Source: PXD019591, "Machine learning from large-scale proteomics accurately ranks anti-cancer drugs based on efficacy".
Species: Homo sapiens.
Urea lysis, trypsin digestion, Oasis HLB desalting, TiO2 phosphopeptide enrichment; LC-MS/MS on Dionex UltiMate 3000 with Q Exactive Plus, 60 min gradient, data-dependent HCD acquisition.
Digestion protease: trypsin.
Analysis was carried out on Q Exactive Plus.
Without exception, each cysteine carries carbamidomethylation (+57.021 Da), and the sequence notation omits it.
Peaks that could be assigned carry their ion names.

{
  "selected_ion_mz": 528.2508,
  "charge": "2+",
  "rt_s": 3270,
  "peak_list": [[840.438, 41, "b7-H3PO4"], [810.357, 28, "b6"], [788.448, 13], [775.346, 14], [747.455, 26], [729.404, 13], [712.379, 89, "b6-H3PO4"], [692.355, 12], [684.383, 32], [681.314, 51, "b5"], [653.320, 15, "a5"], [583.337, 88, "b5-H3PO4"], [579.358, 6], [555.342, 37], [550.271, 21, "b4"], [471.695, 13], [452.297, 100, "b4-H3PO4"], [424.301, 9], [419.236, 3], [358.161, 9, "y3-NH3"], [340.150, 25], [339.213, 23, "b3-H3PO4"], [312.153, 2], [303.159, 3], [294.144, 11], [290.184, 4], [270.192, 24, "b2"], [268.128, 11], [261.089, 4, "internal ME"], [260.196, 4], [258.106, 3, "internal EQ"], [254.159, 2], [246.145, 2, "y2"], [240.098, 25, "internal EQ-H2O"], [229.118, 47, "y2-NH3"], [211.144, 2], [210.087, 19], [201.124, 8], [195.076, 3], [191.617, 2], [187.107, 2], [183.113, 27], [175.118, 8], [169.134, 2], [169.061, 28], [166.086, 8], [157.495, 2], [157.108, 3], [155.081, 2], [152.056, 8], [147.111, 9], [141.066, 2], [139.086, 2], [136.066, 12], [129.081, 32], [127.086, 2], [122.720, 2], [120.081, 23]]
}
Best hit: RLS[Phospho]LMEQV
Assignment confidence: 0.99
Modifications: phosphorylation on S3; Elemental formula: C41H75N12O16PS; Theoretical neutral mass: 1054.4882 Da; Backbone bonds with an ion: 4 of 7; Measured neutral mass: 1054.487 Da; Specificity: one end was not made by the enzyme; Residues whose order the peaks leave open: R1-L2, S3-L4, Q7-V8